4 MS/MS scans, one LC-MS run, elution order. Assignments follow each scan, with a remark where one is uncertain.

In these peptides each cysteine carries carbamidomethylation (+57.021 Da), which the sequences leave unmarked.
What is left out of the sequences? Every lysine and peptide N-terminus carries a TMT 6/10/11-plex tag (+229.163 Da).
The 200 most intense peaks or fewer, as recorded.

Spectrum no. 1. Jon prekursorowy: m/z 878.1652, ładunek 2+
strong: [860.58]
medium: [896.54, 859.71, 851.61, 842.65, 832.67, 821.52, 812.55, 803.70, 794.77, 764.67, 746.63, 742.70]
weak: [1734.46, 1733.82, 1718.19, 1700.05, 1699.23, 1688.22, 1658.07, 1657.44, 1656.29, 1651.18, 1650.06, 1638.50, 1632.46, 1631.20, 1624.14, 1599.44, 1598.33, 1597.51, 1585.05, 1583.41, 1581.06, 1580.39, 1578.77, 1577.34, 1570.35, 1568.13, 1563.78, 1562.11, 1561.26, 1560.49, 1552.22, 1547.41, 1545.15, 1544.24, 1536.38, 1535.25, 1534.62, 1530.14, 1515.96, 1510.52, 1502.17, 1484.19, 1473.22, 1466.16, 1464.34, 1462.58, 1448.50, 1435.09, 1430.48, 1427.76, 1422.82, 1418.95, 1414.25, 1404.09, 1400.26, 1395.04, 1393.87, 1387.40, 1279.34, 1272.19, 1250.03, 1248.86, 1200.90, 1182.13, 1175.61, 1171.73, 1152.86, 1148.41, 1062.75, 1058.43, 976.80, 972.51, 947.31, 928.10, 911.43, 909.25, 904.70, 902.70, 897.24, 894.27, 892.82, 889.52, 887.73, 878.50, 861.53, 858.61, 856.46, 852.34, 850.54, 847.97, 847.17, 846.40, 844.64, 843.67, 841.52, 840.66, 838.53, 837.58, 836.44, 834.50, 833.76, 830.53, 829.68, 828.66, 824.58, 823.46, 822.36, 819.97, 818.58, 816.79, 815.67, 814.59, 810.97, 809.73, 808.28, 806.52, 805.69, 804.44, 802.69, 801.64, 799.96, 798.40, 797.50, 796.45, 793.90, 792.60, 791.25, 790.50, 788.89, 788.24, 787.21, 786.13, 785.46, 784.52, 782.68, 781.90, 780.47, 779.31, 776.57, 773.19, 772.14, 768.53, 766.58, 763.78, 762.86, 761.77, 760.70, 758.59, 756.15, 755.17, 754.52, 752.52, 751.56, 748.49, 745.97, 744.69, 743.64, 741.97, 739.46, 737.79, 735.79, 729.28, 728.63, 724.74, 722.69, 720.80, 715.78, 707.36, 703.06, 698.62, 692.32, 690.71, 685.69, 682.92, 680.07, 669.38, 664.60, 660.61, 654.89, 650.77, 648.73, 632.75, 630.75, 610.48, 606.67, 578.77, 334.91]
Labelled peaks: -
Best match: no reliable match

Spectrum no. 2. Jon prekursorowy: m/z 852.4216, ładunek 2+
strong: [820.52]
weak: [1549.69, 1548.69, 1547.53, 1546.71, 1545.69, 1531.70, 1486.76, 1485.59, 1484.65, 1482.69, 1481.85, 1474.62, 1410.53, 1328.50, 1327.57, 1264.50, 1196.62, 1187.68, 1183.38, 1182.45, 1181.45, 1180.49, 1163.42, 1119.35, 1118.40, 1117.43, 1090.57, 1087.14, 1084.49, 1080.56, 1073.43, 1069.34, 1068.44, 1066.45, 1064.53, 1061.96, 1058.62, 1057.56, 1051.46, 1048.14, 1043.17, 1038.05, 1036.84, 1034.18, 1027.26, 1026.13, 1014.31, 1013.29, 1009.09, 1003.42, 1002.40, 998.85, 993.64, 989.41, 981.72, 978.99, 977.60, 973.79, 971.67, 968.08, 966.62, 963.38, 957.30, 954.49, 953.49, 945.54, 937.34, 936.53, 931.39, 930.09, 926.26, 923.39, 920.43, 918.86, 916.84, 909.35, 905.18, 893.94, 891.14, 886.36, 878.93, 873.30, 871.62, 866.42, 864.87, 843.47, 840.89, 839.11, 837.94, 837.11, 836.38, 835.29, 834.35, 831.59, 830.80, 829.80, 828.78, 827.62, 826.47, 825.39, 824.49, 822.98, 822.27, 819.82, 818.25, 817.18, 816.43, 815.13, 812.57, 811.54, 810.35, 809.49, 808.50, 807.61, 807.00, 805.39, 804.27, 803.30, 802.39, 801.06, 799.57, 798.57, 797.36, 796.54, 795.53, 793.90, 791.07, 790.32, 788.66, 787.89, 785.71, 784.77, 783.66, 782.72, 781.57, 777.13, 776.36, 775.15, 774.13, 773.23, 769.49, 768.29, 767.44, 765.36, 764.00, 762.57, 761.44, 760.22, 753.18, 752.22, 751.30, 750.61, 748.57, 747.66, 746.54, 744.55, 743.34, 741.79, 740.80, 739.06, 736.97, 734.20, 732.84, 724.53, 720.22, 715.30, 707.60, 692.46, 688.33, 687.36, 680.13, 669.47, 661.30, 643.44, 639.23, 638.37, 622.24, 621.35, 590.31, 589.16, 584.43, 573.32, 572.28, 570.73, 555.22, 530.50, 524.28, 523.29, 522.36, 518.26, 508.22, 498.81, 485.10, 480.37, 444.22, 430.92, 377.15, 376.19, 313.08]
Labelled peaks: {"523.29": "y2", "953.49": "y6", "751.30": "b4", "1181.45": "b8", "524.28": "y2+i", "752.22": "b4+i", "954.49": "y6+i", "1182.45": "b8+i"}
Best match: M[Oxidation]MQDSVEDFK
ID confidence: tentative, 60%
Lower-ranked matches: MM[Oxidation]QDSVEDFK [speculative, 30%]

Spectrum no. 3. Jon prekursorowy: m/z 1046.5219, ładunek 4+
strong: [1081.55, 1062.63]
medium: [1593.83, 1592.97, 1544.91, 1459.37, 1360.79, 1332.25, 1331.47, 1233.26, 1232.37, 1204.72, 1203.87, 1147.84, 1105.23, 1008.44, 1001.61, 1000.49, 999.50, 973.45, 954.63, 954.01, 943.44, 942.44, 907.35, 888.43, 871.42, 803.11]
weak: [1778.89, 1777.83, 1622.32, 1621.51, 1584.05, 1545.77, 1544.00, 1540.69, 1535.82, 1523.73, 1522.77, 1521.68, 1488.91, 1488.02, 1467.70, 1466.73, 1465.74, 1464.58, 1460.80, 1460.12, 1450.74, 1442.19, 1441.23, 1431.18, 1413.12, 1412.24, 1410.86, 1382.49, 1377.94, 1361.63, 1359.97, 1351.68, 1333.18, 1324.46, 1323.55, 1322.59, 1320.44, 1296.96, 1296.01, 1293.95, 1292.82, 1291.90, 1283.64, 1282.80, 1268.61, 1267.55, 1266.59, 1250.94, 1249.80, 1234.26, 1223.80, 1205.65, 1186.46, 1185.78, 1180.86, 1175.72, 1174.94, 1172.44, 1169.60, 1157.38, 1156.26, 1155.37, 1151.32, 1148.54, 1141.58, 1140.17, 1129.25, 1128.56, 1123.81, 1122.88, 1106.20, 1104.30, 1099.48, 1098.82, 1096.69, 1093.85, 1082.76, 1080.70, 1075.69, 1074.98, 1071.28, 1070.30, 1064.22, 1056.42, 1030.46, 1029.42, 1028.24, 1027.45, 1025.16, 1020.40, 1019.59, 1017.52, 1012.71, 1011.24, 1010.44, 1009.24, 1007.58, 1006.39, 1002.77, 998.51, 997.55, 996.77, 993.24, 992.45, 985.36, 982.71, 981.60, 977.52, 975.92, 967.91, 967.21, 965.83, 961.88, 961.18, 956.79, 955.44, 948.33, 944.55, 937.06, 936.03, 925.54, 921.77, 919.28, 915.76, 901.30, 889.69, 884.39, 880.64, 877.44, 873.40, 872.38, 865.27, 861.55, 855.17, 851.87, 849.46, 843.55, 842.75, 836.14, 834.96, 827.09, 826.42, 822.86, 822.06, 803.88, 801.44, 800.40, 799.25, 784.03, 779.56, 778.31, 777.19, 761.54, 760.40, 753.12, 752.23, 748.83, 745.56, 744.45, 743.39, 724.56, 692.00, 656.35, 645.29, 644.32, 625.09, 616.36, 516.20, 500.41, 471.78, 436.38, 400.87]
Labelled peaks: -
Best match: no confident match

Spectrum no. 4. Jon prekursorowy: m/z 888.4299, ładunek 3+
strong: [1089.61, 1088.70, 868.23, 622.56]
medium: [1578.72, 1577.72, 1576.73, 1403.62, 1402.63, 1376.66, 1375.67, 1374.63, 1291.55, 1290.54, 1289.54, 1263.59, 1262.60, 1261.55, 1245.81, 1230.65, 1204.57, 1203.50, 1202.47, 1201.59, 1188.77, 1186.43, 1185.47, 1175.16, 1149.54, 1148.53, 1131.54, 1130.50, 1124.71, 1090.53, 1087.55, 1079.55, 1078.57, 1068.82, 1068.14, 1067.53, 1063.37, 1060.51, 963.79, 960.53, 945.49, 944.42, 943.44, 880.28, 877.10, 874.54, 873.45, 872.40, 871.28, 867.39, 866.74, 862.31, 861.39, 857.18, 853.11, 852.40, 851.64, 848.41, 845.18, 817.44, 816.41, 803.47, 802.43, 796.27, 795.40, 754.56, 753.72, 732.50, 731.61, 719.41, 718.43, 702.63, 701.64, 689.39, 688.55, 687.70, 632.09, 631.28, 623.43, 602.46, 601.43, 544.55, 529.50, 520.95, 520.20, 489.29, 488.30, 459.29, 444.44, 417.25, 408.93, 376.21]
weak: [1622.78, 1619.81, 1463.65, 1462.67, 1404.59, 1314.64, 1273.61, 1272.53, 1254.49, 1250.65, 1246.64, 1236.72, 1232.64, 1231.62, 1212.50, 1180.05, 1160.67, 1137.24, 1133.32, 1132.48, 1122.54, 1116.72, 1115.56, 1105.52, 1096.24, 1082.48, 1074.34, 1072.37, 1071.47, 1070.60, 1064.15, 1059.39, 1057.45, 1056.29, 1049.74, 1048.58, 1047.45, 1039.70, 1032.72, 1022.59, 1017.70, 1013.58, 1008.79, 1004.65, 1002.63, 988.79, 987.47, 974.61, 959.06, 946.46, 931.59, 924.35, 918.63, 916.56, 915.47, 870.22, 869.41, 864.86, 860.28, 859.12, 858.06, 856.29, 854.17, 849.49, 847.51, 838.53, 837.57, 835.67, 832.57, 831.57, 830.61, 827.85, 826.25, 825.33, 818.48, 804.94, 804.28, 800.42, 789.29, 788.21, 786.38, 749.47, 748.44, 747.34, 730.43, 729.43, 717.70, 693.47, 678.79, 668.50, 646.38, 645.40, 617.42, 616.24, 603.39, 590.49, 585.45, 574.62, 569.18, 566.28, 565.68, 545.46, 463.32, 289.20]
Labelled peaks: {"289.20": "y2", "417.25": "y3", "488.30": "y4", "601.43": "y5", "729.43": "y6", "1087.55": "y9", "1202.47": "y10", "1289.54": "y11", "645.40": "y11²⁺", "1402.63": "y12", "924.35": "y16²⁺", "459.29": "b3", "816.41": "b6", "1047.45": "b8", "1148.53": "b9", "1261.55": "b10", "1374.63": "b11", "731.61": "b12²⁺", "1576.73": "b13", "1088.70": "b18²⁺", "1185.47": "y10-NH3", "1272.53": "y11-NH3", "1130.50": "b9-H2O", "1131.54": "b9-H2O+i", "1186.43": "y10-NH3+i", "1203.50": "y10+i", "1403.62": "y12+i"}
Best match: GATPMEACTIISDPTCQIAQNR
ID confidence: good, 90%
Lower-ranked matches: n/a
Molecular formula: C106[13C]4H184N31[15N]O38S3
Error: -1.4 ppm
Share of listed intensity explained: 19%
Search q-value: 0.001

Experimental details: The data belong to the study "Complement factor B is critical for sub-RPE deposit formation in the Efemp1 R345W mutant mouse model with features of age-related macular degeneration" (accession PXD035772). The sample was taken from Mus musculus. The study tests whether alternative complement pathway factor B (Cfb) is needed for sub-RPE deposit formation in Efemp1 R345W knock-in mice, a model with features of age-related macular degeneration. Eye proteomes from aged mice of different genotypes were compared by TMT11 multiplexed quantitative proteomics. All runs are fractions of one pooled labelled sample. Enzyme used for proteolysis: trypsin. MS2 spectra: CID, acquired on Orbitrap Fusion Lumos. Fragments were measured at unit resolution, so match them within 0.5 m/z.